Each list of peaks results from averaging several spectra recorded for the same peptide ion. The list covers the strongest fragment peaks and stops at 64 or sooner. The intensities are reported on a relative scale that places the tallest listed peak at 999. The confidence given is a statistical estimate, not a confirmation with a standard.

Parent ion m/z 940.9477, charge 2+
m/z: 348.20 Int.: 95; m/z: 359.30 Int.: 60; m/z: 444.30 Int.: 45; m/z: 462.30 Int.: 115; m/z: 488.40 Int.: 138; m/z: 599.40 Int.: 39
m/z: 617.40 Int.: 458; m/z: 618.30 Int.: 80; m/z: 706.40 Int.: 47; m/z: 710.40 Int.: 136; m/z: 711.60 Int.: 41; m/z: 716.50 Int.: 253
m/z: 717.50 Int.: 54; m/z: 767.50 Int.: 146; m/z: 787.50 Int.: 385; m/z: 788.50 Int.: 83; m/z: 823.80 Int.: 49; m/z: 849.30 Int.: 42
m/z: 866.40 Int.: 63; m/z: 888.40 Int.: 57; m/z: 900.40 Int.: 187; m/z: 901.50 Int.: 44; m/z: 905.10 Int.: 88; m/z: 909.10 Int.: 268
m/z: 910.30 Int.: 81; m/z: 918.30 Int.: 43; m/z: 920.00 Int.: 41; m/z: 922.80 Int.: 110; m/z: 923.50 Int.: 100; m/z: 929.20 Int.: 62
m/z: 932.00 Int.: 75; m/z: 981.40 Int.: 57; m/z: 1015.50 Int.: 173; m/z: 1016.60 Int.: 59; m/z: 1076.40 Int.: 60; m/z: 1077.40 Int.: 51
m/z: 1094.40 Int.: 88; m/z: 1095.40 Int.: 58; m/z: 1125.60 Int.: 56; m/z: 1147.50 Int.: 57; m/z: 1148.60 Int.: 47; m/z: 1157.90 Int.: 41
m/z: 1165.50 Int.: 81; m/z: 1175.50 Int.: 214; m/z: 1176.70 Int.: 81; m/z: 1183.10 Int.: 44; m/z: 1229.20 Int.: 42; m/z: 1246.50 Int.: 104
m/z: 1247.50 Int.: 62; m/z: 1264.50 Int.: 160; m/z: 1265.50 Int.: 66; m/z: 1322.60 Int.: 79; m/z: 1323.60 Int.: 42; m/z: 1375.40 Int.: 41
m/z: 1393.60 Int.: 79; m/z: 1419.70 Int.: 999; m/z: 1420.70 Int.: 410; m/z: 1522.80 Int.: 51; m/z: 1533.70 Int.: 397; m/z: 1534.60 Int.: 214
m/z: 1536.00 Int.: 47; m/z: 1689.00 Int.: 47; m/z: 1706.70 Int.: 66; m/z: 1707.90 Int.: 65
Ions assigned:
359.30: y(3)
488.40: y(4)
617.40: y(5)
716.50: y(6)
787.50: y(7)
900.40: y(8)
1015.50: y(9)
1175.50: y(10)
1322.60: y(11)
1419.70: y(12)
710.40: y(12)++
1533.70: y(13)
767.50: y(13)++
348.20: b(3)
462.30: b(4)
706.40: b(6)
866.40: b(7)
981.40: b(8)
1094.40: b(9)
1165.50: b(10)
1264.50: b(11)
1393.60: b(12)
1522.80: b(13)
1706.70: b(15)
599.40: y(5)-H2O
444.30: b(4)-H2O
849.30: b(7)-NH3
1076.40: b(9)-H2O
1147.50: b(10)-H2O
1246.50: b(11)-H2O
932.00: parent-H2O++
618.30: y(5) 13C
717.50: y(6) 13C
788.50: y(7) 13C
901.50: y(8) 13C
1016.60: y(9) 13C
1095.40: b(9) 13C
1176.70: y(10) 13C
1265.50: b(11) 13C
1323.60: y(11) 13C
1420.70: y(12) 13C
1534.60: y(13) 13C
Sequence: M[Oxidation]SINPFC[Carbamidomethyl]DIAVEEAIR - almost certain, 99%
Modified residues: oxidation on M1 and carbamidomethylation on C7
Calculated mass: 1879.8808 Da
Share of listed intensity explained: 81%
Bond coverage: 12 of 15
Protein match: Probable electron transfer flavoprotein subunit beta (SPAC1805.02c, Q9UTH2)
Taxon: Schizosaccharomyces pombe
Stretches of unproven order: M1-I3, A14-I15

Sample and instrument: Sample origin: Schizosaccharomyces pombe. How were the ions fragmented? By CID. MS2 resolution: low (0.5 m/z tolerance).